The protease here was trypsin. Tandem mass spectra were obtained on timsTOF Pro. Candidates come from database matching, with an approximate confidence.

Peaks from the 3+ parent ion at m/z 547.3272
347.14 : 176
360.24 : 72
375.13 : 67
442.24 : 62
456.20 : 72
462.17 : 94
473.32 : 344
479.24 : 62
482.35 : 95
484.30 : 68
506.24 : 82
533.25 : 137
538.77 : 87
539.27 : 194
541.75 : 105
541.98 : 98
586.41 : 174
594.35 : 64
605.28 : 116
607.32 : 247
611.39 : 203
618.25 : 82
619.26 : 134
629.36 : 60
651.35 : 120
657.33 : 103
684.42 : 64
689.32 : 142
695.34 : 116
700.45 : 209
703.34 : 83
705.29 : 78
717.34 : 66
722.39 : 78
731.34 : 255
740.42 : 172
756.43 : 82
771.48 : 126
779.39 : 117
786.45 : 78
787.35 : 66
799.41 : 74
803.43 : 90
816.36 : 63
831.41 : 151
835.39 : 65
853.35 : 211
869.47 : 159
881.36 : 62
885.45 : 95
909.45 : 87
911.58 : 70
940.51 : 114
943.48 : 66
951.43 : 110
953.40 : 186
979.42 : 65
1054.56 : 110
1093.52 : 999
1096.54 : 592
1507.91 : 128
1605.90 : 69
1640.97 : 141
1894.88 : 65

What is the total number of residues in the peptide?
The peptide has 14 residues.

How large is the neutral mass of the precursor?
(m/z − 1.00728) × 3 = 1638.960 Da.

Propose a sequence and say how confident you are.
LRLVEEEANILGRK
Confidence: 90%

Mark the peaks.
360.24	y3
473.32	y4
482.35	b4
586.41	y5
594.35	b5-NH3
611.39	b5
700.45	y6
740.42	b6
771.48	y7
869.47	b7
940.51	b8
1054.56	b9